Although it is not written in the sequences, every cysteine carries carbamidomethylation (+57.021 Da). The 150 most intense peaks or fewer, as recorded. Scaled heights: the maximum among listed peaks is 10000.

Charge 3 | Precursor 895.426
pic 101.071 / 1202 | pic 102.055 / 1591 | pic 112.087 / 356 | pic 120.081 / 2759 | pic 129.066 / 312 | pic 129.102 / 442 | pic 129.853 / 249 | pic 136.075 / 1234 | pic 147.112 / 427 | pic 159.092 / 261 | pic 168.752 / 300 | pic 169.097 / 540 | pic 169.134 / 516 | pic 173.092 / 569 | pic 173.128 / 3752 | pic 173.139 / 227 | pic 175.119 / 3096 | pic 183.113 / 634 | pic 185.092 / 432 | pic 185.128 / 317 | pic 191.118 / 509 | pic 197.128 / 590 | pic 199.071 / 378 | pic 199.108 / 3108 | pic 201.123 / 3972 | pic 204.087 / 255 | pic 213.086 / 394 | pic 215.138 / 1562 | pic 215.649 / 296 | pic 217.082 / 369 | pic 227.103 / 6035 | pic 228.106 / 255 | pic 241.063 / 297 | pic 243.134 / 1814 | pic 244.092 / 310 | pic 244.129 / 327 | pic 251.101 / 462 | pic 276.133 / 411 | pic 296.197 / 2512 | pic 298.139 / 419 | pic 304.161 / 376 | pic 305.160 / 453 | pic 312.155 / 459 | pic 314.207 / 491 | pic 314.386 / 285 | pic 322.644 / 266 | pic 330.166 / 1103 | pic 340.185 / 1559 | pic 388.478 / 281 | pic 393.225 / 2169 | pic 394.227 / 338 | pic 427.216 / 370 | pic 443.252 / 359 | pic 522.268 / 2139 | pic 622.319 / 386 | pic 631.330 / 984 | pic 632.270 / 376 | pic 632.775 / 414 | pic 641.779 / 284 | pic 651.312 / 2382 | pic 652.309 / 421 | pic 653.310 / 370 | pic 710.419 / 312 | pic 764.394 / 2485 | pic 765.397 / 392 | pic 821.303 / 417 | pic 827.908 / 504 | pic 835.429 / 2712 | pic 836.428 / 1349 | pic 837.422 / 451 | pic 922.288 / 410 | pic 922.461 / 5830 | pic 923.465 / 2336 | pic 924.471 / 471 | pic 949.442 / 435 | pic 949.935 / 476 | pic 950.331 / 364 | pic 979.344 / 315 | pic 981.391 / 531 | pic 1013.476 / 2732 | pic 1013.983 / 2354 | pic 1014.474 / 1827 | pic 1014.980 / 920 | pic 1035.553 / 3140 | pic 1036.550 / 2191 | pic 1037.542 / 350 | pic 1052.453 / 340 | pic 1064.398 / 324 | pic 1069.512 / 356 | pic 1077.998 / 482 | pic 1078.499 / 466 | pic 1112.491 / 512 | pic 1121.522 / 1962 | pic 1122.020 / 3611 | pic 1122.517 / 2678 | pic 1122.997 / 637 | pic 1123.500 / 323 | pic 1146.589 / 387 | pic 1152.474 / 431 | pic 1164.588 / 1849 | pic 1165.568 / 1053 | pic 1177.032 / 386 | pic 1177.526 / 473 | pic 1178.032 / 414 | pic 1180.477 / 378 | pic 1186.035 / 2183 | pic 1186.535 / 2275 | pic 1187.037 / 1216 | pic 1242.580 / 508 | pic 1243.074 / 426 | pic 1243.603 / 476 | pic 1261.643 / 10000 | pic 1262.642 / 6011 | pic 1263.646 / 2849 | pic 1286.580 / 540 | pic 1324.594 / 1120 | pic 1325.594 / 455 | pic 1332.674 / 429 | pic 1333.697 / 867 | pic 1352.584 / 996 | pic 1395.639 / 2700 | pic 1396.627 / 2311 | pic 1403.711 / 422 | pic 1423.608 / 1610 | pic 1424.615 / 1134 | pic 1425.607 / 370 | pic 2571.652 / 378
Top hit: LSLESEGANEGATAAPELSALEEAFR + a sodium ion in place of a proton (+21.982 Da) (site open)
Probability: 90%
Neutral mass: 2683.256 Da
Ion assignments: [(1261.643, "y(11)"), (227.103, "int. PE"), (1262.642, "y(11) 13C"), (922.461, "y(8)"), (201.123, "b(2)"), (173.128, "a(2)"), (1122.020, "y(22)²⁺ 13C"), (1035.553, "y(9)"), (199.108, "int. PE-CO"), (175.119, "y(1)"), (1263.646, "y(11) 13C2"), (120.081, "imm(F)"), (1013.476, "y(20)²⁺"), (835.429, "y(7)"), (1122.517, "y(22)²⁺ 13C2"), (296.197, "b(3)-H2O"), (764.394, "y(6)"), (651.312, "y(5)"), (1013.983, "y(20)²⁺ 13C"), (923.465, "y(8) 13C"), (1186.535, "y(23)²⁺ 13C"), (1036.550, "y(9) 13C"), (1186.035, "y(23)²⁺"), (393.225, "y(3)"), (522.268, "y(4)"), (1121.522, "y(22)²⁺"), (1164.588, "y(10)"), (243.134, "int. LE"), (102.055, "imm(E)"), (215.138, "int. LE-CO"), (340.185, "int. PEL"), (836.428, "y(7) 13C"), (1187.037, "y(23)²⁺ 13C2"), (101.071, "int. GA-CO"), (1324.594, "a(14)"), (330.166, "int. SLE"), (1352.584, "b(14)"), (631.330, "y(11)²⁺"), (183.113, "b(2)-H2O"), (173.092, "int. AT"), (169.097, "int. AP"), (1242.580, "y(24)²⁺"), (314.207, "b(3)"), (1077.998, "y(21)²⁺"), (949.935, "y(18)²⁺ 13C"), (1177.526, "y(23)-H2O²⁺ 13C"), (924.471, "y(8) 13C2"), (1078.499, "y(21)²⁺ 13C"), (312.155, "int. SLE-H2O"), (1325.594, "a(14) 13C"), (305.160, "y(2)-NH3"), (949.442, "y(18)²⁺"), (1332.674, "y(12)"), (1243.074, "y(24)²⁺ 13C"), (1403.711, "y(13)"), (652.309, "y(5) 13C"), (298.139, "int. APE"), (1178.032, "y(23)-H2O²⁺ 13C2"), (765.397, "y(6) 13C"), (1146.589, "y(10)-H2O"), (622.319, "y(11)-H2O²⁺"), (1177.032, "y(23)-H2O²⁺"), (199.071, "int. ES-H2O"), (427.216, "int. PELS"), (217.082, "int. ES"), (443.252, "b(4)"), (112.087, "imm(R-NH3)"), (1052.453, "b(10)"), (394.227, "y(3) 13C"), (244.129, "int. ATA"), (185.128, "int. AL"), (129.066, "int. GA"), (228.106, "int. PE 13C")]

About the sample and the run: Derived from Mus musculus. Sample conditions: strain: C57BL/6J; material: hippocampus; time: 7 days after status epilepticus induction. For digestion, trypsin was used. Instrument | Q Exactive.